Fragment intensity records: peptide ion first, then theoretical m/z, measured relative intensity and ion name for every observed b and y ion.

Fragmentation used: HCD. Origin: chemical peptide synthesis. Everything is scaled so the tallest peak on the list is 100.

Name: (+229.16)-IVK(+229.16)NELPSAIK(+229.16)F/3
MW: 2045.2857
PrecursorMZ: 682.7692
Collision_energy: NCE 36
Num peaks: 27
343.25 17 b1
400.29 9 b3²⁺
442.32 8 b2
446.28 3 y6²⁺
457.32 14 b4²⁺
502.82 2 y7²⁺
521.84 100 b5²⁺
523.34 14 y2
578.38 40 b6²⁺
626.91 2 b7²⁺
636.43 15 y3
670.42 7 b8²⁺
705.94 13 b9²⁺
707.47 5 y4
762.48 3 b10²⁺
794.50 6 y5
799.58 2 b3
802.99 7 y10²⁺
852.53 12 y11²⁺
891.55 35 y6
913.62 2 b4
1004.63 18 y7
1042.67 6 b5
1133.68 2 y8
1155.75 3 b6
1247.72 3 y9
1410.87 2 b9

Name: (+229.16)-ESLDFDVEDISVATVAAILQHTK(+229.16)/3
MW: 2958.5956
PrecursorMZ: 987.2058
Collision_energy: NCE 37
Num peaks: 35
307.69 10 y3²⁺
359.21 8 b1
371.72 2 y4²⁺
376.28 35 y1
428.27 7 y5²⁺
446.24 7 b2
477.32 66 y2
484.81 6 y6²⁺
520.33 6 y7²⁺
555.85 7 y8²⁺
559.33 16 b3
605.38 2 y9²⁺
614.38 80 y3
655.90 3 y10²⁺
674.36 50 b4
691.42 3 y11²⁺
742.44 39 y4
784.47 1 y13²⁺
821.42 24 b5
855.52 52 y5
936.45 100 b6
968.61 23 y6
1035.52 44 b7
1039.65 28 y7
1110.68 36 y8
1164.56 25 b8
1209.75 11 y9
1279.59 63 b9
1310.80 12 y10
1381.84 11 y11
1392.67 15 b10
1479.71 8 b11
1567.94 3 y13
1578.77 3 b12
1649.81 2 b13

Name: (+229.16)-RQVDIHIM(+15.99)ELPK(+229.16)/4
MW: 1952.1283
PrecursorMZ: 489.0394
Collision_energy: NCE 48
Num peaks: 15
193.64 1 b1²⁺
237.17 4 y2²⁺
257.67 2 b2²⁺
307.20 1 b3²⁺
326.86 3 b6³⁺
364.72 100 b4²⁺
376.28 29 y1
386.27 4 b1
421.26 17 b5²⁺
473.33 42 y2
489.79 42 b6²⁺
546.33 3 b7²⁺
586.41 1 y3
728.43 25 b4
841.51 9 b5

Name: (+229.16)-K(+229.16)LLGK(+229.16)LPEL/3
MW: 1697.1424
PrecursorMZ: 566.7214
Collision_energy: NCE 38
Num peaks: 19
132.10 2 y1
261.14 6 y2
294.22 58 b1²⁺
350.76 86 b2²⁺
358.20 100 y3
407.30 78 b3²⁺
435.81 16 b4²⁺
471.28 16 y4
587.43 22 b1
614.44 74 b5²⁺
670.98 68 b6²⁺
700.51 10 b2
784.03 8 b8²⁺
813.60 10 b3
828.54 6 y5
870.62 6 b4
885.56 50 y6
998.64 24 y7
1111.73 18 y8

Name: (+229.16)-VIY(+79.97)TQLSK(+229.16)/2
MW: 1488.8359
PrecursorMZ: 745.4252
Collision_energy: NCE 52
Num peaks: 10
329.24 100 b1
376.28 17 y1
442.32 33 b2
463.31 18 y2
576.39 6 y3
685.35 10 b3
704.45 2 y4
786.40 2 b4
805.50 2 y5
914.46 2 b5

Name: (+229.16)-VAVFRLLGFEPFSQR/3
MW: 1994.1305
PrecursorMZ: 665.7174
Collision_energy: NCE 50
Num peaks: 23
175.12 73 y1
303.18 9 y2
329.24 53 b1
390.21 13 y3
400.28 100 b2
401.76 14 b5²⁺
458.30 2 b6²⁺
499.34 83 b3
514.84 4 b7²⁺
537.28 8 y4
543.36 21 b8²⁺
616.89 9 b9²⁺
634.33 55 y5
646.41 23 b4
681.41 9 b10²⁺
729.94 1 b11²⁺
763.37 4 y6
802.51 1 b5
910.44 3 y7
967.46 15 y8
1080.55 8 y9
1085.70 3 b8
1193.63 5 y10

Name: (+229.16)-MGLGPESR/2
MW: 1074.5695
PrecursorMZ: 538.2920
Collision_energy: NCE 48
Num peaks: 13
175.12 61 y1
262.15 100 y2
361.21 28 b1
391.19 2 y3
418.23 64 b2
488.25 9 y4
531.32 34 b3
545.27 11 y5
588.34 79 b4
658.35 3 y6
685.39 2 b5
715.37 12 y7
814.43 4 b6

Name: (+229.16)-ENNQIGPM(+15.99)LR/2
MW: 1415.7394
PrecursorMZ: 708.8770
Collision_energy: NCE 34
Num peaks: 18
175.12 100 y1
288.20 30 y2
359.21 72 b1
435.24 1 y3
473.26 26 b2
532.29 6 y4
587.30 28 b3
589.31 20 y5
702.40 9 y6
715.36 77 b4
828.44 61 b5
830.46 3 y7
885.46 44 b6
944.50 3 y8
982.52 1 b7
1058.54 6 y9
1129.55 3 b8
1242.64 3 b9

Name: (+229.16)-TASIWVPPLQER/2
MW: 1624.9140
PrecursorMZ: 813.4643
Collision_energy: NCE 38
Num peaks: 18
175.12 37 y1
304.16 5 y2
331.22 32 b1
402.26 27 b2
432.22 5 y3
489.29 66 b3
545.30 3 y4
602.37 63 b4
642.36 10 y5
739.41 100 y6
788.45 70 b5
838.48 22 y7
887.52 47 b6
1024.56 28 y8
1137.64 8 y9
1224.67 14 y10
1295.71 11 y11
1451.81 2 b11

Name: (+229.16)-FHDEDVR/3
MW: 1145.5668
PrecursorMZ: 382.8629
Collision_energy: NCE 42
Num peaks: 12
175.12 48 y1
257.65 16 b2²⁺
274.19 100 y2
315.17 12 b3²⁺
377.24 61 b1
379.69 1 b4²⁺
389.21 6 y3
437.20 1 b5²⁺
514.30 6 b2
518.26 4 y4
629.32 3 b3
633.28 6 y5